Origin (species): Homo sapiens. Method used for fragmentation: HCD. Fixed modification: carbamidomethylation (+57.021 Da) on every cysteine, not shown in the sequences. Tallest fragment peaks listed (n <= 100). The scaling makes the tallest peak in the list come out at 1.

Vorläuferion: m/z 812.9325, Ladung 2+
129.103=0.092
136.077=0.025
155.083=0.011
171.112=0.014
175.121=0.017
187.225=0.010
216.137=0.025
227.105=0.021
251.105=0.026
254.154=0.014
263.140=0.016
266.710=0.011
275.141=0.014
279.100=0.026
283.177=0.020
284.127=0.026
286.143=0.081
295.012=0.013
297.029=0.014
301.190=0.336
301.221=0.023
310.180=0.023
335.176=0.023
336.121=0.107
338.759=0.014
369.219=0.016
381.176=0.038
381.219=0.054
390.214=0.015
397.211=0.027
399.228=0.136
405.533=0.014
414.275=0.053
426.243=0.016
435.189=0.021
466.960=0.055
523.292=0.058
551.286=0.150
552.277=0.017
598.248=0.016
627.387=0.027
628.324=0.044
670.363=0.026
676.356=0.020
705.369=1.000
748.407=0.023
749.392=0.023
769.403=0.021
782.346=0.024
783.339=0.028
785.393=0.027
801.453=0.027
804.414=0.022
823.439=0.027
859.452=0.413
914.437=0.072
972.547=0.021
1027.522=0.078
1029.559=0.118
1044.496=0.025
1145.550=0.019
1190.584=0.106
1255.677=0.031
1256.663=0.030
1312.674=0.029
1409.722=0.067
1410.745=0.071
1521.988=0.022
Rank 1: SKPGPEGLPGMALGASR (high)
PTMs: none; Mass error: +6.3 ppm; Protein match: Tumor necrosis factor alpha-induced protein 3 (TNFAIP3, P21580)
Fragment assignments: [(155.08, "int. PG"), (171.11, "int. GL"), (175.12, "y1"), (216.14, "b2"), (227.11, "int. PE"), (283.18, "int. KPG"), (284.13, "int. GPE"), (390.21, "y4"), (397.21, "int. PEGL"), (551.29, "int. PGPEGL"), (628.32, "y13^2+"), (705.37, "y7"), (748.41, "b8-18"), (749.39, "b8-17"), (769.40, "y16^2+"), (804.41, "precursor-17^2+"), (859.45, "y9"), (972.55, "y10"), (1029.56, "y11"), (1255.68, "y13"), (1312.67, "y14"), (1409.72, "y15")]